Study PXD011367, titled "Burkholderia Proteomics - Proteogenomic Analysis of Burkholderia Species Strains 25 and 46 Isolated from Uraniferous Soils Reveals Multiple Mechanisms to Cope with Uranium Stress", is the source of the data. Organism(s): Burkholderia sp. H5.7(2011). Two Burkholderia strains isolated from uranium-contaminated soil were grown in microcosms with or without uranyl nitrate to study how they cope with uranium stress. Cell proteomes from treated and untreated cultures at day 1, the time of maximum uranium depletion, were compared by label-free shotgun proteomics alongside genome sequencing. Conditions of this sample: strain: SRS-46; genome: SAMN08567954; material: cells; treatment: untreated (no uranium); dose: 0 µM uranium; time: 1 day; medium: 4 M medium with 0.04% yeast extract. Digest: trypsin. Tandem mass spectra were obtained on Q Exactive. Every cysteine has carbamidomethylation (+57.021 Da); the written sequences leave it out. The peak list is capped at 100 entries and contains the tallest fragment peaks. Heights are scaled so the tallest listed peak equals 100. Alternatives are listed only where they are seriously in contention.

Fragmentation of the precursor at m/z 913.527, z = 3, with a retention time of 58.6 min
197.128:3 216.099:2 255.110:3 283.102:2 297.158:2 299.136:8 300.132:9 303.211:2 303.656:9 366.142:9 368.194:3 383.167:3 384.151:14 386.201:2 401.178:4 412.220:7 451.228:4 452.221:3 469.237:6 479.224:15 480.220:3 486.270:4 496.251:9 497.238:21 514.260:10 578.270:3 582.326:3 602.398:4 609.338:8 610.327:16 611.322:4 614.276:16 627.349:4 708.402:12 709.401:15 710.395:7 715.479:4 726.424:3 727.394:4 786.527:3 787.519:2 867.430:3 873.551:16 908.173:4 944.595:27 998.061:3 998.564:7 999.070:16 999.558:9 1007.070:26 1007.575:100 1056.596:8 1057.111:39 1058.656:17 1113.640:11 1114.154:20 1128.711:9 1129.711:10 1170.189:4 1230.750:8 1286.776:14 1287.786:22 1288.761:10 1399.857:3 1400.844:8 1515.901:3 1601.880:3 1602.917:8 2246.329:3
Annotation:
b3-NH3 283.102
internal PSN 299.136
b3 300.132
y2 303.211
b4-H2O 383.167
b4-NH3 384.151
internal GNTL 386.201
b4 401.178
internal PSNL 412.220
a5 486.270
b5-H2O 496.251
b5-NH3 497.238
b5 514.260
y5 602.398
b6-H2O 609.338
b6-NH3 610.327
internal PSNLSD 614.276
b6 627.349
b7-H2O 708.402
b7-NH3 709.401
y6 715.479
b7 726.424
y7 786.527
y8 873.551
y9 944.595
y20-H2O++ 998.061
y20-NH3++ 998.564
y20-NH3++ isotope 999.070
y20++ 1007.070
y21++ 1056.596
y11 1128.711
y11 isotope 1129.711
y13 1286.776
y13 isotope 1287.786
y14 1399.857
Possible identities: {"QGNTLIVPSNLSDLGTAIASALSIVKR": 0.99}
PTMs: none
Bond coverage: 14 of 26
Neutral mass: 2737.559 Da
Order not shown by the fragments: Q1-N3, P8-D13, G15-T16, A17-I18, S23-V25, K26-R27